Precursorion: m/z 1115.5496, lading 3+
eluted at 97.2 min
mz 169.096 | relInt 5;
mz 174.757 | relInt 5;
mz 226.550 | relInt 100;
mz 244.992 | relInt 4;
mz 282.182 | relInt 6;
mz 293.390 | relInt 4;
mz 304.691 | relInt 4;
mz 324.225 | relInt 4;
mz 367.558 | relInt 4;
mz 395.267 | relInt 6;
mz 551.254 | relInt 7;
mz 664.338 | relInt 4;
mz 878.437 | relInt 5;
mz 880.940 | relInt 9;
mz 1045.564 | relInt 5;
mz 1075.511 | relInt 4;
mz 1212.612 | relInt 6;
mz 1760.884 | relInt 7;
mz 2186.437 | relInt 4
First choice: APLLINSC(cam)EVDPQFPPESQKIADELFGDSK (prob. 60%)
Neutral mass: 3343.627 Da
Interpreted peaks:
* 169.096 = b2
* 282.182 = b3
* 395.267 = b4
* 880.940 = y16^2
* 1212.612 = b11
* 1760.884 = y16

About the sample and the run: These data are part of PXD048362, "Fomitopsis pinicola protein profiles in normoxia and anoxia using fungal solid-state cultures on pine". Sample source (organism): Fomitopsis pinicola. Digest: trypsin. The peptides were measured on Orbitrap Exploris 480.